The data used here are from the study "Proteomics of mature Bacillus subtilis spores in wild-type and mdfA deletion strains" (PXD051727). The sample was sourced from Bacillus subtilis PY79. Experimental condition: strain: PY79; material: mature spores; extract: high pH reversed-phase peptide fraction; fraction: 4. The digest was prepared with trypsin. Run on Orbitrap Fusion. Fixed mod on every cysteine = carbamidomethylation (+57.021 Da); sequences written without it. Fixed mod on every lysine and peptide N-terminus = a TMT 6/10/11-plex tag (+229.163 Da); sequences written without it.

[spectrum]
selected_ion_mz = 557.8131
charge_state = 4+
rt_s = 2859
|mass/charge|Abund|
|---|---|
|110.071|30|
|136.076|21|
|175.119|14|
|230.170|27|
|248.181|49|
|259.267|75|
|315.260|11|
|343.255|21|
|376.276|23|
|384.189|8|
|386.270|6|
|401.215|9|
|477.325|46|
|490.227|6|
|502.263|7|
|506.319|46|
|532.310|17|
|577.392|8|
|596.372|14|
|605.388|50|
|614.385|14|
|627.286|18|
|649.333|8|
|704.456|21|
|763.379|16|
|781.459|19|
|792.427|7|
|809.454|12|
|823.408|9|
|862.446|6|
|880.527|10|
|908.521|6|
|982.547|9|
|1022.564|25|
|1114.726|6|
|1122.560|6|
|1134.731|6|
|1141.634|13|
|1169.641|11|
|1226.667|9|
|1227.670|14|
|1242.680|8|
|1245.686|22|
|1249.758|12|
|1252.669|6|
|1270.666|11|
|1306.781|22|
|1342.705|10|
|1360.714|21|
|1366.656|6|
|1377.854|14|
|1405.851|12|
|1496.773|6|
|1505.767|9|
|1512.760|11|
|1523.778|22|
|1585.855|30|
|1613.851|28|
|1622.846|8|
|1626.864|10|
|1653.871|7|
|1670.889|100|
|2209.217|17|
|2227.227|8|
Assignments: 175.119 is y1 +R, 490.227 is y4 +EEG, 627.286 is y5 +H, 823.408 is y7 +PV, 343.255 is b1 +L, 1134.731 is b6, 1249.758 is b7 +N(+0.98), 1306.781 is b8 +G, 1405.851 is b9 +V, 315.260 is a1, 1377.854 is a9, 110.071 is immonium H, 136.076 is immonium Y, 230.170 is cleaved tag
Best candidate: LGYTIKN(+0.98)GVPVHEEGR (prob. 0.70)
Neutral mass: 2227.223 Da